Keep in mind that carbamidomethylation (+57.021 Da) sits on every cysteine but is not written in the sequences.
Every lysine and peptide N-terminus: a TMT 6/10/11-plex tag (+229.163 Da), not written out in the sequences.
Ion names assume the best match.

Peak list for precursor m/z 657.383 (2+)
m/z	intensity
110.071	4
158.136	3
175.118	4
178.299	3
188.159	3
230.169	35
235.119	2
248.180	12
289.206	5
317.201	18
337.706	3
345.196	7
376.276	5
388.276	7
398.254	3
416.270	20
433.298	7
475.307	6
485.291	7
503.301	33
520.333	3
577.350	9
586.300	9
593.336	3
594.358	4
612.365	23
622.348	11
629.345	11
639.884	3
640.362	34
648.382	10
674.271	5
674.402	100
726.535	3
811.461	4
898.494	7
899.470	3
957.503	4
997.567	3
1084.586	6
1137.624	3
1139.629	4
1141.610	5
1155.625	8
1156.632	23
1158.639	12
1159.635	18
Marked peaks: 175.118: y1+ +R, 503.301: y4+ +NIT, 640.362: y5+ +H, 997.567: y8+ +MIL, 317.201: b1+ +S, 674.402: b4+ +MIL, 811.461: b5+ +H, 1139.629: b8+ +NIT, 485.291: y4-H2O+, 622.348: y5-H2O+, 289.206: a1+, 648.382: precursor-H2O++, 110.071: imm. H, 230.169: whole tag
Suggested sequence: SMILHNITR
Reliability: 0.70
Alternatives: none
Observed mass: 1312.751 Da

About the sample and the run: Organisms in this study: Homo sapiens and Mus musculus. The peptides result from digestion with trypsin. Fragmentation mode: HCD.